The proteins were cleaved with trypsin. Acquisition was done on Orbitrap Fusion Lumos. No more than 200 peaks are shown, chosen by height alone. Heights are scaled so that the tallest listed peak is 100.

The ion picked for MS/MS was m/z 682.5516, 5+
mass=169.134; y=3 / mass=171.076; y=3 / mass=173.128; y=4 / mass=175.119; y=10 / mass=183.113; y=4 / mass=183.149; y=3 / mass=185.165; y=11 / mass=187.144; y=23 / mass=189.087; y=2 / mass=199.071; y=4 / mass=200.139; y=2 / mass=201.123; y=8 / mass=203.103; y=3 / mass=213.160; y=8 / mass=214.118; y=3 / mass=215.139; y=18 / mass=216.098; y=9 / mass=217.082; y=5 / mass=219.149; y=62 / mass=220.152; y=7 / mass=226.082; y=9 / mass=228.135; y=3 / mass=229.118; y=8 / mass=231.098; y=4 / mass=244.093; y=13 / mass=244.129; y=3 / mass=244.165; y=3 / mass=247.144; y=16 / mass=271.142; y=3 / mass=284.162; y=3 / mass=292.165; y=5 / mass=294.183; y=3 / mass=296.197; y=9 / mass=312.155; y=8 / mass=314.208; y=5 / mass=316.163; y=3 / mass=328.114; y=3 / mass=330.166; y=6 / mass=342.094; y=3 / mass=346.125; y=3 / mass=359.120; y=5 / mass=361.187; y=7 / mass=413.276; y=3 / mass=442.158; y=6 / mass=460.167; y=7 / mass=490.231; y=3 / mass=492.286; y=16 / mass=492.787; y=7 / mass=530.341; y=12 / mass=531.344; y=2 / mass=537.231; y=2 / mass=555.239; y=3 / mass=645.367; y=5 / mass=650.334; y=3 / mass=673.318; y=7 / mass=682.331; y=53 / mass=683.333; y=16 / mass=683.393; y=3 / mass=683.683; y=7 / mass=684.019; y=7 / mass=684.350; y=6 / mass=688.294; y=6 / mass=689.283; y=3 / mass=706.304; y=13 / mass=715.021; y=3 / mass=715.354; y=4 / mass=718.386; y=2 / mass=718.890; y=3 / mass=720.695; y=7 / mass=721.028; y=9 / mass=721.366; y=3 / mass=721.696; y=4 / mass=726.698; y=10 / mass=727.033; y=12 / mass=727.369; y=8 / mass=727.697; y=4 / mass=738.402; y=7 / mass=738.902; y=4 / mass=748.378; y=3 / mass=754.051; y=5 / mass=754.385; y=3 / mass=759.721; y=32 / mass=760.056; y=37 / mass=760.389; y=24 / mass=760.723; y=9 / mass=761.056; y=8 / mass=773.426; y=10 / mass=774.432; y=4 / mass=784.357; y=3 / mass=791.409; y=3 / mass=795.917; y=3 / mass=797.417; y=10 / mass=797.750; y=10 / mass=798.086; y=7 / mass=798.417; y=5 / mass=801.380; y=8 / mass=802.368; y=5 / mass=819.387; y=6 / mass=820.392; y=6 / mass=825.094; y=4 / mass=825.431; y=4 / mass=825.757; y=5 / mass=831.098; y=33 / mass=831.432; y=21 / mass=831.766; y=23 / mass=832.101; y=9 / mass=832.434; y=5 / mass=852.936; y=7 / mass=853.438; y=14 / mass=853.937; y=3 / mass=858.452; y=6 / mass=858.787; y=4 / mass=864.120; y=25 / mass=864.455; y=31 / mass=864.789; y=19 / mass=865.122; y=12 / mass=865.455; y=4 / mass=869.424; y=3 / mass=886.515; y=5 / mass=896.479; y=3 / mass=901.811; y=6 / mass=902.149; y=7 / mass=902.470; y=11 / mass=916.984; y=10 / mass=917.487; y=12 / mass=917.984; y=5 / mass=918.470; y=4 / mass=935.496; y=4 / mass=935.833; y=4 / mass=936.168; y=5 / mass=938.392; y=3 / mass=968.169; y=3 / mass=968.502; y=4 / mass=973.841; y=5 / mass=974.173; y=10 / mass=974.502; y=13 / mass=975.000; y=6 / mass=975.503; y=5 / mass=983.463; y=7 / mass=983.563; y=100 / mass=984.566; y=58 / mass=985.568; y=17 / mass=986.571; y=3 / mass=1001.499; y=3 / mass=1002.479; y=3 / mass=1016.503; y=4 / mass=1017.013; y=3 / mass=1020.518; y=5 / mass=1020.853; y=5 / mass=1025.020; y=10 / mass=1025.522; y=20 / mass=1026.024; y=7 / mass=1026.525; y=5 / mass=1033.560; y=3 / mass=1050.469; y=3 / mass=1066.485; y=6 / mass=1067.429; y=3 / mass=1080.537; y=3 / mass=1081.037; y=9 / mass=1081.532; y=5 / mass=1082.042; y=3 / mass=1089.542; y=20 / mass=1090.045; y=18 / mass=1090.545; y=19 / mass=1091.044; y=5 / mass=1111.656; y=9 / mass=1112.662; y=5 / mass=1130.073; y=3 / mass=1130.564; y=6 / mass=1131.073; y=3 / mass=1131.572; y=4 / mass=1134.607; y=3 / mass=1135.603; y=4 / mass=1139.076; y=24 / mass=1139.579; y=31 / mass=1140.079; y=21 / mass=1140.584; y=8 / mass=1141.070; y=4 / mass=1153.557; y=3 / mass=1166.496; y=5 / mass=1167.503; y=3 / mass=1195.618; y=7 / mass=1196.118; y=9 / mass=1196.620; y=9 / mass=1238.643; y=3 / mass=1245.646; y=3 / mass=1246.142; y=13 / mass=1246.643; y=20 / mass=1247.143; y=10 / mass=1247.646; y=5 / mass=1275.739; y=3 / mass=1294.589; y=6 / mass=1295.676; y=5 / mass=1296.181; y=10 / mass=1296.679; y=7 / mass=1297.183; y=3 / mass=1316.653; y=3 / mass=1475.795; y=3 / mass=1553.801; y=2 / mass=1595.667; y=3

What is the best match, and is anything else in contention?
* FVNEDTIVTIVETDKNDSNYKPLQDNLKR (very high, 99%)

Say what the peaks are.
173.128,internal VT-CO
175.119,y1
183.113,internal VT-H2O
185.165,internal IV-CO
187.144,internal TI-CO
189.087,internal DT-CO
199.071,internal DT-H2O
200.139,y3-NH3^2
201.123,internal VT
203.103,internal ET-CO
213.160,internal IV
214.118,internal VN
215.139,internal TI
216.098,internal NE-CO
217.082,internal DT
219.149,a2
220.152,a2 13C
226.082,internal NE-H2O
228.135,internal NL
229.118,internal VE
231.098,internal ET
244.093,internal NE
244.129,internal DK
247.144,b2
292.165,internal YK
296.197,internal TIV-H2O
312.155,internal DTI-H2O
314.208,internal TIV
328.114,internal EDT-H2O
330.166,internal DTI
346.125,internal EDT
359.120,internal NED
361.187,b3
413.276,internal VTIV
460.167,internal NEDT
490.231,b4
492.286,y8^2
492.787,y8^2 13C
530.341,y4
531.344,y4 13C
645.367,y5
688.294,b6-H2O
689.283,b6-NH3
706.304,b6
726.698,y18^3
727.033,y18^3 13C
727.369,y18^3 13C2
727.697,y18^3 13C3
738.402,y12^2
738.902,y12^2 13C
759.721,y19^3
760.056,y19^3 13C
760.389,y19^3 13C2
760.723,y19^3 13C3
773.426,y6
774.432,y6 13C
795.917,y13^2
797.417,y20^3
797.750,y20^3 13C
798.086,y20^3 13C2
798.417,y20^3 13C3
801.380,b7-H2O
802.368,b7-NH3
819.387,b7
820.392,b7 13C
831.098,y21^3
831.432,y21^3 13C
831.766,y21^3 13C2
832.101,y21^3 13C3
852.936,b15^2
853.438,b15^2 13C
853.937,b15^2 13C2
864.120,y22^3
864.455,y22^3 13C
864.789,y22^3 13C2
865.122,y22^3 13C3
886.515,y7
901.811,y23^3
902.149,y23^3 13C
916.984,y15^2
917.487,y15^2 13C
917.984,y15^2 13C2
935.496,y24^3
935.833,y24^3 13C
936.168,y24^3 13C2
973.841,y25^3
974.173,y25^3 13C
974.502,y25^3 13C2
983.563,y8
984.566,y8 13C
985.568,y8 13C2
986.571,y8 13C3
1001.499,b9-H2O
1002.479,b9-NH3
1016.503,y17-NH3^2
1017.013,y17-NH3^2 13C
1025.020,y17^2
1025.522,y17^2 13C
1026.024,y17^2 13C2
1026.525,y17^2 13C3
1080.537,y18-H2O^2
1081.037,y18-NH3^2
1081.532,y18-NH3^2 13C
1082.042,y18-NH3^2 13C2
1089.542,y18^2
1090.045,y18^2 13C
1090.545,y18^2 13C2
1091.044,y18^2 13C3
1111.656,y9
1112.662,y9 13C
1130.073,y19-H2O^2
1130.564,y19-NH3^2
1131.073,y19-NH3^2 13C
1131.572,y19-NH3^2 13C2
1139.076,y19^2
1139.579,y19^2 13C
1140.079,y19^2 13C2
1140.584,y19^2 13C3
1195.618,y20^2
1196.118,y20^2 13C
1196.620,y20^2 13C2
1246.142,y21^2
1246.643,y21^2 13C
1247.143,y21^2 13C2
1247.646,y21^2 13C3
1295.676,y22^2
1296.181,y22^2 13C
1296.679,y22^2 13C2
1297.183,y22^2 13C3
1475.795,y12